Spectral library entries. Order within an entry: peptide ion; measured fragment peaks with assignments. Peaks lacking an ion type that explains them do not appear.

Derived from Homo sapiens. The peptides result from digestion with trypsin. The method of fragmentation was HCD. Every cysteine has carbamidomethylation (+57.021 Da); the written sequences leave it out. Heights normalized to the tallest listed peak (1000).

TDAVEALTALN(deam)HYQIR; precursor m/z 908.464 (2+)
136.08,56 (immonium Y)
143.12,73 (internal-AV-CO)
171.11,68 (internal-AV)
175.12,648 (y1)
215.14,68 (internal-LT)
217.08,452 (b2)
288.12,709 (b3)
300.16,169 (internal-AVE)
569.25,100 (b6-H2O)
579.33,135 (y4)
587.26,122 (b6)
716.38,1000 (y5)
831.41,674 (y6)
944.49,701 (y7)
1015.53,185 (y8)
1116.59,767 (y9)
1211.64,146 (y10-H2O)
1219.61,175 (b12-H2O)
1229.67,489 (y10)
1300.69,459 (y11)
1429.73,429 (y12)
Est. probability: 0.99